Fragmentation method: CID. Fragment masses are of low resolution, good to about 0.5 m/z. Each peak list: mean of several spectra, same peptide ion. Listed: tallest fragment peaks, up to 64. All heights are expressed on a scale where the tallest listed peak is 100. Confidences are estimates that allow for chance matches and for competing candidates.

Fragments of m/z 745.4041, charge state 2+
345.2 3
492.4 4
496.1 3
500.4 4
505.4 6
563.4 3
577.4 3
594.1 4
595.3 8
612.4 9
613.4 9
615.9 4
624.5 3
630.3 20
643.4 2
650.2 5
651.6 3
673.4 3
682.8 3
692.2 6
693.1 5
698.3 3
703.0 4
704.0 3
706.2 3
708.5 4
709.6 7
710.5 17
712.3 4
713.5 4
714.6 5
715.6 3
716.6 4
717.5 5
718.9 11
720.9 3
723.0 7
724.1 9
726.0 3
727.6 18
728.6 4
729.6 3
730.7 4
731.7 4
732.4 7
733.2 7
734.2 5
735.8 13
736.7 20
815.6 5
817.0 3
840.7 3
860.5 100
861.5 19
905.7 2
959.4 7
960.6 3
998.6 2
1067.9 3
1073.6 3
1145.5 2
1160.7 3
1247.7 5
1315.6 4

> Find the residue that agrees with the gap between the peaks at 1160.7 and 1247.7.
The two peaks differ by 87.0; this matches serine (S), residue mass 87.0.

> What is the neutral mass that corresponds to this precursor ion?
First m/z − 1.00728, then × 2: 1488.794 Da.

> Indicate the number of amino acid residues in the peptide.
14 residues.

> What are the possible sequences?
* IESSNVPLSAFAVR (confidence 99%)

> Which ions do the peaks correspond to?
  345.2 y3
  492.4 y4
  563.4 y5
  612.4 b6-H2O
  630.3 b6
  710.5 b7-NH3
  727.6 b7
  728.6 b7 isotope
  736.7 p-H2O 2+
  860.5 y8
  861.5 y8 isotope
  998.6 b10
  1073.6 y10
  1145.5 b11
  1160.7 y11
  1247.7 y12
  1315.6 b13